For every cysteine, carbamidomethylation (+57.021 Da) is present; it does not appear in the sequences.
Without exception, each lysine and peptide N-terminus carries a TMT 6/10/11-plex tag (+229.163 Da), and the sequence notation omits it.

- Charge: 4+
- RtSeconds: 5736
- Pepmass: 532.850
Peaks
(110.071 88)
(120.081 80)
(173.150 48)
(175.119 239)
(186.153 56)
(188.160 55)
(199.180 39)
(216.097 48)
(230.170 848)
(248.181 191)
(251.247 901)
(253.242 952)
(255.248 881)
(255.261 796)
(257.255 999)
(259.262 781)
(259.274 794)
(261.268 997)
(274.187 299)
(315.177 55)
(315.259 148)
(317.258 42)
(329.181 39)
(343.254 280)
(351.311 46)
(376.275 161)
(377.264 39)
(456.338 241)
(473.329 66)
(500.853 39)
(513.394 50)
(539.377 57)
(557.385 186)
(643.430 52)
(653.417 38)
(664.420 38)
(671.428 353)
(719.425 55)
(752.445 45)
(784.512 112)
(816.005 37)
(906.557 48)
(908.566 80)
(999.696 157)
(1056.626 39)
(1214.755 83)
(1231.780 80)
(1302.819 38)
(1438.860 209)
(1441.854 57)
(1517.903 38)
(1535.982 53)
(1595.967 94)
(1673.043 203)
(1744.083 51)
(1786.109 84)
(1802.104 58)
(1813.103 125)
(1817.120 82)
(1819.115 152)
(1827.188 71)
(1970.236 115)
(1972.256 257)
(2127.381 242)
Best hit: LITNLINKKEVR
Probability correct: 99%
Modifications: only the fixed ones
Molecular formula: C88[13C]12H177N22[15N]3O24
Calculated mass: 2127.3712 Da
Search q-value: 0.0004
From protein: Vitellogenin domain-containing protein (MGAL_10B076141, A0A8B6HLJ4)
Protein positions: 393-404
Stretches of unproven order: N7-E10
Peak identities: 230.170 whole tag, 671.428 b4, 274.187 y2, 343.254 b1, 456.338 b2, 175.119 y1, 1673.043 y10, 557.385 b3, 315.259 a1, 784.512 b5, 1214.755 y6-NH3, 1231.780 y6, 539.377 b3-H2O, 643.430 a4, 653.417 b4-H2O, 664.420 y7-NH3^2

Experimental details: Source species: Mytilus galloprovincialis. Conditions of this sample: material: oocytes; multiplexed conditions: seawater control, DMSO 1.5 M, ethylene glycol 1.5 M, each cryoprotectant with flash freezing or monitored slow freezing; fraction: 8. Proteolysis was carried out with trypsin. The spectra were recorded on LTQ Orbitrap Elite.